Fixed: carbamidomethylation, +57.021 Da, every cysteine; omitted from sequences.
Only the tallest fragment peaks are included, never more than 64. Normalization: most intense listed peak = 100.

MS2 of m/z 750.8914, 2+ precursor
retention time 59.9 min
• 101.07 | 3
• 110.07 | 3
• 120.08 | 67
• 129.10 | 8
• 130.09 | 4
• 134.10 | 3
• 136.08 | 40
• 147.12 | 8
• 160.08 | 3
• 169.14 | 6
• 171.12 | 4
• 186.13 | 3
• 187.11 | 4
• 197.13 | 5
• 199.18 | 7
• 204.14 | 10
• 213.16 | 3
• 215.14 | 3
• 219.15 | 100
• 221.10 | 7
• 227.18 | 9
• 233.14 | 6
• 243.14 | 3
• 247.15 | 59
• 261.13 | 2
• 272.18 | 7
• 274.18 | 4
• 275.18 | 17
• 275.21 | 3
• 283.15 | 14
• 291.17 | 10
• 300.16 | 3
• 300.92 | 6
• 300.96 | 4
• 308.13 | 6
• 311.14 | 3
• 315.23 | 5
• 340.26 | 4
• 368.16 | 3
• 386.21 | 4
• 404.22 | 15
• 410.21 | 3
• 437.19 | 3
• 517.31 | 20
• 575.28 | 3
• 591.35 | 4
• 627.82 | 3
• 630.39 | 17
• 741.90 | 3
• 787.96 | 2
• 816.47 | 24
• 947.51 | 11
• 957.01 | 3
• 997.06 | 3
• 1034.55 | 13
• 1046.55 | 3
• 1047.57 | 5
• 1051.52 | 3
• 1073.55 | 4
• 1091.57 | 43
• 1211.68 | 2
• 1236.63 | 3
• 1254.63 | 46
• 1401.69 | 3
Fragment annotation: 147.12 y1 +K | 204.14 y2 +G | 275.18 y3 +A | 404.22 y4 +E | 517.31 y5 +L | 630.39 y6 +L | 816.47 y7 +W | 947.51 y8 +M | 1034.55 y9 +S | 1091.57 y10 +G | 1254.63 y11 +Y | 627.82 y11^2 | 1401.69 y12 +F | 247.15 b2 +VF | 410.21 b3 +Y | 129.10 y1-18 | 130.09 y1-17 | 186.13 y2-18 | 187.11 y2-17 | 386.21 y4-18 | 1073.55 y10-18 | 1236.63 y11-18 | 219.15 a2 | 199.18 LL-28 internal | 215.14 LE-28 internal | 221.10 YG internal | 227.18 LL internal | 243.14 LE internal | 283.15 FY-28 internal | 308.13 YGS internal | 311.14 FY internal | 368.16 FYG internal | 120.08 imm. F | 136.08 imm. Y
Candidate sequences:
* VFYGSMWLLEAGK [0.99]
Modifications: none | Molecular formula: C72H105N15O18S | Precursor error: +13.3 ppm | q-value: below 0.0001 | Residues whose order the peaks leave open: none

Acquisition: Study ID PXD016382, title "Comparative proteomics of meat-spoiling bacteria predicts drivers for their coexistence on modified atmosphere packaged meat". Sample conditions: material: bacterial cells; medium: meat simulation medium; time: exponential growth phase. Protein cleavage by trypsin. Acquisition details: instrument Q Exactive HF-X, fragmentation HCD.